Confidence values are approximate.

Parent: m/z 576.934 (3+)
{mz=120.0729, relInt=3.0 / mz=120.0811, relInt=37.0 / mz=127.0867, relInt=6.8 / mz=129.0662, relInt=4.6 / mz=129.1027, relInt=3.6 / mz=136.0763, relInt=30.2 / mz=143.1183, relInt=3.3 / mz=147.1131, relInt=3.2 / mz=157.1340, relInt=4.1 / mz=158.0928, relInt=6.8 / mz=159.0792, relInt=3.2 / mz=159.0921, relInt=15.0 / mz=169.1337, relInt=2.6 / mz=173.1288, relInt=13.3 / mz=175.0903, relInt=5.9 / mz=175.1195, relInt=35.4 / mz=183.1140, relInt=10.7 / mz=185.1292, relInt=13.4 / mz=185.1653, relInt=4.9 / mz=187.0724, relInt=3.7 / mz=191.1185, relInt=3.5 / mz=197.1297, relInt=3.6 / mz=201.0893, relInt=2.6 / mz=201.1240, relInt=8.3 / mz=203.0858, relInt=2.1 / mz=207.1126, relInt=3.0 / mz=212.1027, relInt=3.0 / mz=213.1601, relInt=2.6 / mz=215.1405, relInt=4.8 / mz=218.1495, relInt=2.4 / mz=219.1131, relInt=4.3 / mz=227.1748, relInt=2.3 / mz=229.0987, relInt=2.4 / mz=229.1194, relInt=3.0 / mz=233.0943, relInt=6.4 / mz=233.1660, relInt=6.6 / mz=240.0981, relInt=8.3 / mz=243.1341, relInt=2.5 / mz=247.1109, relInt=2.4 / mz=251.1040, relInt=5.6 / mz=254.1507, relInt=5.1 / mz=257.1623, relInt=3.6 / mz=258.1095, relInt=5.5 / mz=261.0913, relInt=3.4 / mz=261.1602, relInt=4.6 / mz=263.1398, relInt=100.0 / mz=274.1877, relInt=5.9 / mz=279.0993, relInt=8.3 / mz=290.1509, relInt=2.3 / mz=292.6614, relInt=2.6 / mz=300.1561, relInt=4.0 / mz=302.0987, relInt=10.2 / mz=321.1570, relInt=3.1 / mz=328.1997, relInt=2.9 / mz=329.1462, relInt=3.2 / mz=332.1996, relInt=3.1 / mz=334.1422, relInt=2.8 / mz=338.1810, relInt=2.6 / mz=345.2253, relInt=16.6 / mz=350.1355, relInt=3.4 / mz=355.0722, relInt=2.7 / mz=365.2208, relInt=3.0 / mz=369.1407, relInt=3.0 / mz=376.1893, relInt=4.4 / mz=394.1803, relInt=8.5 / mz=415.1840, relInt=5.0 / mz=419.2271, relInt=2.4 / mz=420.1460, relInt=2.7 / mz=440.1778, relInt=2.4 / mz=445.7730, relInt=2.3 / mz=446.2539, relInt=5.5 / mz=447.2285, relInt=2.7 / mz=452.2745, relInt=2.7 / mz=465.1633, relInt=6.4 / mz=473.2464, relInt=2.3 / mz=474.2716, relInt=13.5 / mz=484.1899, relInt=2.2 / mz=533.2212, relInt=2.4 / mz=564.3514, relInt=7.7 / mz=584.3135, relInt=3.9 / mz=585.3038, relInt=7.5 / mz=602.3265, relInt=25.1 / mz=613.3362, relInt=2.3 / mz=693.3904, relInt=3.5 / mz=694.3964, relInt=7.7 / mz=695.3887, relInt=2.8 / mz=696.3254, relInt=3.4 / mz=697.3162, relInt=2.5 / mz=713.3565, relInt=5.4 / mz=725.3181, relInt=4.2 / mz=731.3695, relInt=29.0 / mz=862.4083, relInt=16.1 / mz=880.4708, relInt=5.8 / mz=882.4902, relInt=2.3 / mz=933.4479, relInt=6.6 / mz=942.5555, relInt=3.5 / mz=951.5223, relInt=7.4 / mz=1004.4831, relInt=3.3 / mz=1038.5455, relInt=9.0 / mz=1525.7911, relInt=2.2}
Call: YDADLFAAMEQEAVR
How sure: 99%
Formula: C75H113N19O26S; Monoisotopic mass: 1727.7825 Da; Share of listed intensity explained: 44%; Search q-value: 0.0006; Precursor neutral mass: 1727.780 Da
Fragment ions: y1 175.12, y2 274.19, y3 345.23, y4 474.27, y5 602.33, y6 731.37, y7 862.41, y8 933.45, y9 1004.48, b2 279.10, b3 350.14, b4 465.16, b6 725.32, y1-17 158.09, y2-17 257.16, y3-17 328.20, y5-18 584.31, y5-17 585.30, y5-18(2+) 292.66, y6-18 713.36, a2 251.10, a6 697.32, FAA internal 290.15, ADL internal 300.16, DAD internal 302.10, QEA internal 329.15, LFA internal 332.20, DLF internal 376.19, DADL internal 415.18, ADLF internal 447.23, imm F 120.08, imm Y 136.08

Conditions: Protease used: trypsin. Note that the data were acquired on Q Exactive with HCD fragmentation.